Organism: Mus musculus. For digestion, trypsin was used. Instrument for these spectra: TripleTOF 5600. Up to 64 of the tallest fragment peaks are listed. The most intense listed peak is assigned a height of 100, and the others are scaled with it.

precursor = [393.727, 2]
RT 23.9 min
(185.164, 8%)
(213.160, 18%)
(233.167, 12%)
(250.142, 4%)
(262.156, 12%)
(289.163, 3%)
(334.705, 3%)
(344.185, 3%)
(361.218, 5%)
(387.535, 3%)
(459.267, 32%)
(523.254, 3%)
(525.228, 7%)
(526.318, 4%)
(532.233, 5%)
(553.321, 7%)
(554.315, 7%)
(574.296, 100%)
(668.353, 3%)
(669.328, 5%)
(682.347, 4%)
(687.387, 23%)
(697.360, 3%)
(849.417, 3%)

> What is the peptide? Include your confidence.
VLDGLNR - 99%

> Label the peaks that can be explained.
a(2) 185.164 | b(2) 213.160 | y(2) 289.163 | y(4) 459.267 | y(5) 574.296 | y(6) 687.387

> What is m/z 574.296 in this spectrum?
At m/z 574.296 the ion is y(5), which denotes the last 5 residues (DGLNR), charge 1+.

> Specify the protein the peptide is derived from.
Aldo-keto reductase family 1 member C21 (Akr1c21, Q91WR5), residues 295 to 301.

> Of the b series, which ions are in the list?
b2.